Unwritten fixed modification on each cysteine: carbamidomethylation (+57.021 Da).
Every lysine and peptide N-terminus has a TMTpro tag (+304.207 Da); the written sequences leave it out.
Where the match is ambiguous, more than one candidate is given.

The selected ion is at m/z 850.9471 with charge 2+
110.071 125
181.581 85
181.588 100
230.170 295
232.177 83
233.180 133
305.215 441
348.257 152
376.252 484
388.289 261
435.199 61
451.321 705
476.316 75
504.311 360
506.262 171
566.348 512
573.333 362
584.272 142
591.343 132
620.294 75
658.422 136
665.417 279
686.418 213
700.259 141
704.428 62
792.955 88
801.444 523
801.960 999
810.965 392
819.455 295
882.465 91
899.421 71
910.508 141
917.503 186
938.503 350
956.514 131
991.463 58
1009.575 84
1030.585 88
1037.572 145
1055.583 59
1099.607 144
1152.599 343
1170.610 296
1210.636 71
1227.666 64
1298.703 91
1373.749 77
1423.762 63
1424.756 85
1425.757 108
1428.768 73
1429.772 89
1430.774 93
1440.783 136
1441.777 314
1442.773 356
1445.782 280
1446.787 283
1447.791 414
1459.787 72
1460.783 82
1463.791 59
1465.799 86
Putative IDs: {"AQS[Phospho]IDHVDK": "confident"}
Modifications: phosphorylation on S3
Elemental formula: C58[13C]14H120N15[15N]4O25P
Calculated monoisotopic mass: 1699.8791 Da
Matched intensity: 51%
Backbone bonds with an ion: 8 of 8
Protein match: Adenylyl cyclase beta (PF3D7_0802600, C0H4R1)
Organism: Plasmodium falciparum
Order not fixed by the main ion series: none
Peaks accounted for: 451.321 [y1] | 566.348 [y2] | 665.417 [y3] | 917.503 [y5] | 1030.585 [y6] | 376.252 [b1] | 504.311 [b2] | 899.421 [b5] | 1099.607 [y7-H3PO4] | 1227.666 [y8-H3PO4] | 573.333 [b3-H3PO4] | 686.418 [b4-H3PO4] | 801.444 [b5-H3PO4] | 938.503 [b6-H3PO4] | 1037.572 [b7-H3PO4] | 1152.599 [b8-H3PO4] | 348.257 [a1] | 476.316 [a2] | 801.960 [precursor-H3PO4^2] | 110.071 [H immonium] | 305.215 [tag ion]

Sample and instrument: Organism(s): Plasmodium falciparum 3D7. Conditions of this sample: strain: 3D7; material: schizonts; treatment: compound 2 for 2 h then washout for 15 min; extract: phosphopeptides (SMOAC TiO2 and Fe-NTA), high pH reversed-phase fraction; tmt mix: PKG-GFP control, pkg T695A and pkg T695E lines (rapamycin treated), 3 biological x 2 technical replicates; fraction: 4. The proteins had been digested by trypsin. Acquisition: HCD on Orbitrap Eclipse.